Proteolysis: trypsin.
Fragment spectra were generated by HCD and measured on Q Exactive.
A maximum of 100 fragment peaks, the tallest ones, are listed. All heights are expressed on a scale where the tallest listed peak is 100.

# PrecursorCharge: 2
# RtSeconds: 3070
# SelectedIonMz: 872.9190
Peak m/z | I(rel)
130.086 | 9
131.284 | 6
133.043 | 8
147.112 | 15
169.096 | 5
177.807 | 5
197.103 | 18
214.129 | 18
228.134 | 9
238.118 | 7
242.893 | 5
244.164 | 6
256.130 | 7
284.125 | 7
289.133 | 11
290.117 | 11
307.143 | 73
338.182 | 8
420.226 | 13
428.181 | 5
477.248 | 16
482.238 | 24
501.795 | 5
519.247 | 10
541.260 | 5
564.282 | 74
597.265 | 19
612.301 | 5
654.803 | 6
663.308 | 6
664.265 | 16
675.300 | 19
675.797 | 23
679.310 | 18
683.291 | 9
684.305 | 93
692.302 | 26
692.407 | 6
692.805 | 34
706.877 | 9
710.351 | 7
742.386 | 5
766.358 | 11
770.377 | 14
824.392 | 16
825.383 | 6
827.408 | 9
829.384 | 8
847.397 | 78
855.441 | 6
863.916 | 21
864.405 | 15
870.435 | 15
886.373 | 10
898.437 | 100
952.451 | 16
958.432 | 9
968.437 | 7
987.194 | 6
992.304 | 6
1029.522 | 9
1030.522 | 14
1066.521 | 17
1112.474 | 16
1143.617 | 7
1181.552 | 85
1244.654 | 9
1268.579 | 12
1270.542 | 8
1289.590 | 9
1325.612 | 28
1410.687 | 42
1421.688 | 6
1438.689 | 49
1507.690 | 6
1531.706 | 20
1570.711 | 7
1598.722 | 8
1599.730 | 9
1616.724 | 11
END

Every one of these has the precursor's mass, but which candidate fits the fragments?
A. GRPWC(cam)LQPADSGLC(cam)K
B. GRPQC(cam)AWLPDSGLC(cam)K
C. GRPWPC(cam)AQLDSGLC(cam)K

A

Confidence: secure
Assignments: 130.086 (y1-NH3); 133.043 (imm C(cam)); 147.112 (y1); 169.096 (internal PA); 197.103 (b2-NH3); 214.129 (b2); 284.125 (internal PAD); 289.133 (y2-H2O); 290.117 (y2-NH3); 307.143 (y2); 420.226 (y3); 428.181 (internal PADSG); 477.248 (y4); 541.260 (internal PADSGL); 564.282 (y5); 663.308 (b12++); 679.310 (y6); 742.386 (a6); 766.358 (y13++); 770.377 (b6); 829.384 (y8-H2O); 847.397 (y8); 863.916 (precursor-H2O++); 864.405 (precursor-NH3++); 870.435 (a7); 898.437 (b7); 958.432 (y9-NH3); 1066.521 (b9); 1181.552 (b10); 1268.579 (b11); 1325.612 (b12); 1410.687 (a13); 1438.689 (b13); 1531.706 (y13); 1598.722 (b14); 1599.730 (b14 iso1)